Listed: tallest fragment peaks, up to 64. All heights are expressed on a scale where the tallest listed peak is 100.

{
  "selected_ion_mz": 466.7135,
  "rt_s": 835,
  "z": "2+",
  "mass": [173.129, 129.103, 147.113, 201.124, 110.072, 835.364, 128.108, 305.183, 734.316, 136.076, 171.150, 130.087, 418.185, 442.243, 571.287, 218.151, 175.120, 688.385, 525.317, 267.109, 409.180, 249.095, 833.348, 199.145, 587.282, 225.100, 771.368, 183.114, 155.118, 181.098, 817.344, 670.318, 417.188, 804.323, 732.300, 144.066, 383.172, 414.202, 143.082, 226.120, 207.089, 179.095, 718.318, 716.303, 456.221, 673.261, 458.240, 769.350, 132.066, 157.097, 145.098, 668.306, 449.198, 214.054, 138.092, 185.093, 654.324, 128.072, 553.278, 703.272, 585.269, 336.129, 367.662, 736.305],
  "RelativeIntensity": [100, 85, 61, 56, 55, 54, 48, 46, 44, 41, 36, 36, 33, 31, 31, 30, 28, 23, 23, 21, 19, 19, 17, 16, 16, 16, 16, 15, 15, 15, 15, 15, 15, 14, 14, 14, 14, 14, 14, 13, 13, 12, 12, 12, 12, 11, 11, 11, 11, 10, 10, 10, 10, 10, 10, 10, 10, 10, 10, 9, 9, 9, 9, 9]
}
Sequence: VM[Dioxidation]DVHDGK
Estimated confidence: 40%
Other candidates: C[Carbamidomethyl]AVC[Carbamidomethyl]HSAK (15%); something unlisted (45%)
More than one peptide fits the precursor and some of the fragments.
Peaks accounted for (first sequence): 110.072 imm(H) | 129.103 y1-H2O | 130.087 y1-NH3 | 147.113 y1 | 456.221 y4 | 670.318 y6 | 833.348 y7

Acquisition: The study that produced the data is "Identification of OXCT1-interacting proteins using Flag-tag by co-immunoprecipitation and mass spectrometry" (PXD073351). The sample comes from Homo sapiens. Conditions of this sample: strain: Huh7; material: cells; extract: Flag immunoprecipitate, in-gel trypsin digest. The digesting enzyme was trypsin. Fragmentation: HCD; instrument: Q Exactive HF-X.